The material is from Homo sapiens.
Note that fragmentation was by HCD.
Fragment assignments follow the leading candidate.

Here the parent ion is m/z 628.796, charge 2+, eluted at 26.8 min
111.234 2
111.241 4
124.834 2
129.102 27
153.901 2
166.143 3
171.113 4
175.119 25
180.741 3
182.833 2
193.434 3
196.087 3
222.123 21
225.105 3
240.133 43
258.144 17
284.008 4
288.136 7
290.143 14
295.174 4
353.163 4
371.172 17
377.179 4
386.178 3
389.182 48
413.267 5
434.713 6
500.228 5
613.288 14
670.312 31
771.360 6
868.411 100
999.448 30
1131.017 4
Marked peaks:
ion	m/z
y1	175.119
y2	290.143
y5	613.288
y6	670.312
y7	771.360
y7^2	386.178
y8	868.411
y8^2	434.713
y9	999.448
y9^2	500.228
b2	258.144
b3	389.182
y7-18^2	377.179
b2-18	240.133
b3-18	371.172
Peptide call: Q[Deamidated]KMPTGPPEDR - confident, 99%
Modifications: deamidation on Q1
Calculated monoisotopic mass: 1255.5867 Da
Share of listed intensity explained: 77%
Bonds covered: 7 of 10
Order not shown by the fragments: Q1-K2, P7-E9